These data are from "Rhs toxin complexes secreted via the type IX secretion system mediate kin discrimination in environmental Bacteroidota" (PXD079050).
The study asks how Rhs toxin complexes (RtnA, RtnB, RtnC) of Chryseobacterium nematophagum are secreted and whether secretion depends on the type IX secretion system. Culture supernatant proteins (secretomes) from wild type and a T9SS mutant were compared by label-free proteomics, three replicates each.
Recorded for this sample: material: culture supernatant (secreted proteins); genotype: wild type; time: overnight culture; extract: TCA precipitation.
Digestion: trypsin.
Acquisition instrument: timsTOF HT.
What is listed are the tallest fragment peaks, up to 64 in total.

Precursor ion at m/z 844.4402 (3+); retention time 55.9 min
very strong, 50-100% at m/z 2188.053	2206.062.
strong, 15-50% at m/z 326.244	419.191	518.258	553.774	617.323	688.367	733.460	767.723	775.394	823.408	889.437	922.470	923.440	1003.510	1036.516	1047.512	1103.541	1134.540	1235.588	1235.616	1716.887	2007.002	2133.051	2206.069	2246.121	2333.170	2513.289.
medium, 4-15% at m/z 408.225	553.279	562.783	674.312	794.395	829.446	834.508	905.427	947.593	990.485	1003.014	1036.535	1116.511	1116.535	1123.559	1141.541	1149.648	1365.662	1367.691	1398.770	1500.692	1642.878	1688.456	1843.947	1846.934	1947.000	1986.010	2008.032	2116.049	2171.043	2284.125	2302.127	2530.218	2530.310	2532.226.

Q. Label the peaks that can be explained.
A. 326.244 b3 | 408.225 internal PGPGV | 419.191 y3 | 518.258 y4 | 617.323 y5 | 688.367 y6 | 733.460 b8 | 775.394 y7 | 834.508 b9 | 889.437 y8 | 947.593 b10 | 990.485 y9 | 1047.512 y10 | 1103.541 y22 2+ | 1116.535 y11-H2O | 1134.540 y11 | 1149.648 b12 | 1235.588 y12 | 1642.878 b17 | 1843.947 b19 | 2188.053 y22-H2O | 2206.062 y22 | 2302.127 y23-NH3

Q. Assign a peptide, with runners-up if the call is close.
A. LVLPGPGVTISDFTSGTNSAVVDER
Estimated confidence: 99%
Other possibilities: -
Probable co-eluting peptide: FREAGNFTISLEGTEGLFSNGQAIYLYDKK/4 at m/z 842.93, with 829.446 y6 | 923.440 b8 | 1036.516 b9 | 1123.559 b10 | 1716.887 y15 | 1947.000 y17 | 2133.051 y19 | 2171.043 b20 | 2246.121 y20 | 2333.170 y21